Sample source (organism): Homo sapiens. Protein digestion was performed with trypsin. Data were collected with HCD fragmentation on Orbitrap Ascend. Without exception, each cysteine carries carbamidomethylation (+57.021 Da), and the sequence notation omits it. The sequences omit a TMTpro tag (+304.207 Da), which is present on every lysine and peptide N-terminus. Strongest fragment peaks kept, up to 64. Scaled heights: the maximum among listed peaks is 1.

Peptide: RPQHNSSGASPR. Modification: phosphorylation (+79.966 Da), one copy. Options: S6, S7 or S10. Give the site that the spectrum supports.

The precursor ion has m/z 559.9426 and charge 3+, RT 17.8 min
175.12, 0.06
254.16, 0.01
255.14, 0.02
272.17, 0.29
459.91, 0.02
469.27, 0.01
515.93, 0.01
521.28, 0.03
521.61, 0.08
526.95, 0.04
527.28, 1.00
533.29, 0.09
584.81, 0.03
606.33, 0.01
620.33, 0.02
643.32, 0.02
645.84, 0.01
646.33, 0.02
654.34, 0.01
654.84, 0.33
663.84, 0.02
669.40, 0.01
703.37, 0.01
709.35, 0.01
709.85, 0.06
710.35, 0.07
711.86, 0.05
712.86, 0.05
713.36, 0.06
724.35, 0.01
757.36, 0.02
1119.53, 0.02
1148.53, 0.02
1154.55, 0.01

Assigned site S10: RPQHNSSGAS[+79.9663]PR. Ion(s) b8^2+ at 584.81 and b9^2+ at 620.33: match for S10, no match for S7. With the modification on S10 there is a fit to b8^2+ at 584.81 and b9^2+ at 620.33; with it on S6 there is not.

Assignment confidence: almost certain
Ions assigned:
ion	m/z
y1	175.12
y2-H2O	254.16
y2-NH3	255.14
y2	272.17
b5^2+	469.27
precursor-H3PO4^3+	527.28
b8^2+	584.81
b9^2+	620.33
y7-H3PO4	643.32
b10-H3PO4^2+	654.84
b3-NH3	669.40
b11-H3PO4^2+	703.37
y8-H3PO4	757.36
y11-H3PO4	1119.53